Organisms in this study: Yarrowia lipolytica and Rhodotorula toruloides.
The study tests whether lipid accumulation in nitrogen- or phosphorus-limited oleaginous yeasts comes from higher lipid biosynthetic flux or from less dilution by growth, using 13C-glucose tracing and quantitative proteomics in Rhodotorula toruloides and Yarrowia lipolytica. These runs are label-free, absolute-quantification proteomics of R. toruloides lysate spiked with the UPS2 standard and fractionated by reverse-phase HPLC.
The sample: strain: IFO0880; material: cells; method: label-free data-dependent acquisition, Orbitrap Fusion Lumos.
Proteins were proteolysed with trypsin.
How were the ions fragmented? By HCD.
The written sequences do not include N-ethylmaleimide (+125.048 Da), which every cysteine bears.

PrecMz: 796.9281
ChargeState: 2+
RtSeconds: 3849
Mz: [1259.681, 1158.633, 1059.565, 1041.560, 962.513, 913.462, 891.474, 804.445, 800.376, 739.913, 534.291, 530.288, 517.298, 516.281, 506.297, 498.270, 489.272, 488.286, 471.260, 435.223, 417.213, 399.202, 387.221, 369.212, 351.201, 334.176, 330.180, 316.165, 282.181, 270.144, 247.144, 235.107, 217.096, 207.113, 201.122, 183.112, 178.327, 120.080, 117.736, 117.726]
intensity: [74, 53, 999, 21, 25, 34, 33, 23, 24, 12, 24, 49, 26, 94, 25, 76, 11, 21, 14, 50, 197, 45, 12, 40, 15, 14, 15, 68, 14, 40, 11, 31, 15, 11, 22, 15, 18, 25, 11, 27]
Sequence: FSVTVPASSTVEQLK (secure, 99%)
Mods: none
Formula: C71H117N17O24
Precursor mass error: -2.6 ppm
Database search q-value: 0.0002
Residues whose order the peaks leave open: F1-S2, S9-V11, E12-K15
Labelled peaks:
* 120.08 = immonium F
* 183.11 = int VT-H2O
* 201.12 = int VT
* 207.11 = a2
* 217.10 = b2-H2O
* 235.11 = b2
* 316.17 = b3-H2O
* 334.18 = b3
* 369.21 = int TVPA
* 387.22 = int SVTV
* 417.21 = b4-H2O
* 435.22 = b4
* 506.30 = a5
* 516.28 = b5-H2O
* 517.30 = y4
* 530.29 = y10^2+
* 534.29 = b5
* 804.45 = y7
* 891.47 = y8
* 962.51 = y9
* 1041.56 = y10-H2O
* 1059.57 = y10
* 1158.63 = y11
* 1259.68 = y12